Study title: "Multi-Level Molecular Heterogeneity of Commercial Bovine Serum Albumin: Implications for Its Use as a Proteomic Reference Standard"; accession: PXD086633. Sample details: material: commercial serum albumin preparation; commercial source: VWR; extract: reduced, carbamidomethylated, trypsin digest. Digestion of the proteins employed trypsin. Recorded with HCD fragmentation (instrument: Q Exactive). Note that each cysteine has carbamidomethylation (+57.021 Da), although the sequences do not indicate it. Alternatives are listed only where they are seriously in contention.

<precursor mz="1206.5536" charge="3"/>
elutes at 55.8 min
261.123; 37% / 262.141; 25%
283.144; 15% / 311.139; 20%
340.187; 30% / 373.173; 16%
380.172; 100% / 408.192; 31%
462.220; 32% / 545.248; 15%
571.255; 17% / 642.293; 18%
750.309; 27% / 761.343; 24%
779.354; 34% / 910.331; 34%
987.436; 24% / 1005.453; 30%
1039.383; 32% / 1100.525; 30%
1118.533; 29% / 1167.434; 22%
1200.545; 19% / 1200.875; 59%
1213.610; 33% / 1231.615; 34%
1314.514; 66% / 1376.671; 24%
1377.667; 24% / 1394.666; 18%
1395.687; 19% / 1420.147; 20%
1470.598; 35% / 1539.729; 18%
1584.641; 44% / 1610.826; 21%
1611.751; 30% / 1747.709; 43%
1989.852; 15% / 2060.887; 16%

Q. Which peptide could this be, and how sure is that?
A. HPYFYAPELLYYANKYNGVFQECCQAEDK (0.99)

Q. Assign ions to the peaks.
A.
* 261.123 = int PY
* 262.141 = y2
* 283.144 = int YF-CO
* 311.139 = int YF
* 340.187 = int PEL
* 373.173 = y3-H2O
* 380.172 = b3-H2O
* 408.192 = int PYF
* 462.220 = y4
* 545.248 = b4
* 571.255 = int PYFY
* 642.293 = int PYFYA
* 750.309 = y6
* 761.343 = b6-H2O
* 779.354 = b6
* 910.331 = y7
* 987.436 = b8-H2O
* 1005.453 = b8
* 1039.383 = y8
* 1100.525 = b9-H2O
* 1118.533 = b9
* 1167.434 = y9
* 1200.545 = precursor-H2O(3+)
* 1200.875 = precursor-NH3(3+)
* 1213.610 = b10-H2O
* 1231.615 = b10
* 1314.514 = y10
* 1376.671 = b11-H2O
* 1377.667 = b11-H2O 13C
* 1394.666 = b11
* 1420.147 = y23(2+)
* 1470.598 = y12
* 1539.729 = b12-H2O
* 1584.641 = y13
* 1747.709 = y14
* 1989.852 = y16
* 2060.887 = y17